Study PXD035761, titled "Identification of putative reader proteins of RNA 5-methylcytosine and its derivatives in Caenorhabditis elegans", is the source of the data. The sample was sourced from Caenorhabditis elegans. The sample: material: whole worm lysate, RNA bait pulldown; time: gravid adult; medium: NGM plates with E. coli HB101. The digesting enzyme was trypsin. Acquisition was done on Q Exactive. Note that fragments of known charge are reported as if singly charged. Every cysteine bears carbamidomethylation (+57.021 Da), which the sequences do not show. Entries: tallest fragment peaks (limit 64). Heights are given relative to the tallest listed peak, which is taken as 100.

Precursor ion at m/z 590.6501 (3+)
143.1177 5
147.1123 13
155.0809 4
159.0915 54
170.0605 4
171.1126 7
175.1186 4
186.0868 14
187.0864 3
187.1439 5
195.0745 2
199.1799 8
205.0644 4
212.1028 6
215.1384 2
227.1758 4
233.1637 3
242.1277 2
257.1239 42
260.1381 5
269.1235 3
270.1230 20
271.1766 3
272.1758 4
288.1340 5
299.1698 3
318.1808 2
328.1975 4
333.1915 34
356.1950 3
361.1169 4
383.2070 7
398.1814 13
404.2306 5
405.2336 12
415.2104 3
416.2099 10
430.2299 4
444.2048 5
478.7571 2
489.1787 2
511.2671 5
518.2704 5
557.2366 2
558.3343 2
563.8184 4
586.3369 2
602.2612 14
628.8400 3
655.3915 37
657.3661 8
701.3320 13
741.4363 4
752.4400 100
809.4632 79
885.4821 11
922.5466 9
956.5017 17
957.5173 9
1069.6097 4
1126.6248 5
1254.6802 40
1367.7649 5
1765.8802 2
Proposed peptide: CAQ[Deamidated]AGLVFIGPPAQAIR (prob. 95%)
Elemental formula: C79H128N22O22S | Precursor mass error: -0.5 ppm | Intensity explained: 40% | Measured neutral mass: 1768.928 Da | Order taken from the database: C1-Q3, A4-G5, A13-I16
Annotation:
* 175.1186 = y1
* 271.1766 = y2-NH3
* 318.1808 = internal FIG
* 328.1975 = y6^2+
* 361.1169 = b3
* 405.2336 = y8^2+
* 489.1787 = b5
* 558.3343 = y5
* 602.2612 = b6
* 655.3915 = y6
* 701.3320 = b7
* 752.4400 = y7
* 809.4632 = y8
* 922.5466 = y9
* 1069.6097 = y10